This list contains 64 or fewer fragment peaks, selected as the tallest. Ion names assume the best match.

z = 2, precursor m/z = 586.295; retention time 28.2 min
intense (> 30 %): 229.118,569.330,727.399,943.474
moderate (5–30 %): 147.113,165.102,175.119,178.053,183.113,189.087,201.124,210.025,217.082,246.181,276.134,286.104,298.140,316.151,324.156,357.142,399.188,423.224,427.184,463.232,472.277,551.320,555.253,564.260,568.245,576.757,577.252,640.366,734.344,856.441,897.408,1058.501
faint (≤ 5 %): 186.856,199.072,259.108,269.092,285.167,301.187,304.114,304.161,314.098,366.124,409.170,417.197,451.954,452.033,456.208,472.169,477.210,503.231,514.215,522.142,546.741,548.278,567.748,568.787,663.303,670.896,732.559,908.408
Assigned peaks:
147.113	y1 +K
246.181	y2 +V
472.277	y4 +PE
569.330	y5 +P
285.167	y5^2
640.366	y6 +A
727.399	y7 +S
856.441	y8 +E
943.474	y9 +S
1058.501	y10 +D
229.118	b2 +LD
316.151	b3 +S
551.320	y5-H2O
463.232	y9-H2O^2
298.140	b3-H2O
427.184	b4-H2O
514.215	b5-H2O
908.408	b9-H2O
201.124	a2
189.087	internal SE-CO
199.072	internal SE-H2O
217.082	internal SE
286.104	internal SES-H2O
304.114	internal SES
324.156	internal PPE
423.224	internal PPEV
Best hit: LDSESAPPEVK (secure, 99%)
Calculated monoisotopic mass: 1170.5768 Da | Share of listed intensity explained: 66% | Bond coverage: 9 of 10 | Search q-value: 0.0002 | From protein: ATP-dependent Clp protease, ATP-binding subunit ClpC (clpA, A0A916KN40) | Species: Dehalococcoides mccartyi

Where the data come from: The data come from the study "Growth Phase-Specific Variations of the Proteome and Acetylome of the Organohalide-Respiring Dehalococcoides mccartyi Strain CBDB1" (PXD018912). The sample comes from Dehalococcoides mccartyi CBDB1. Conditions of this sample: strain: CBDB1; material: cells; medium: carbonate-buffered synthetic medium with acetate, hydrogen and 1,2,3-trichlorobenzene. Enzyme used for proteolysis: trypsin.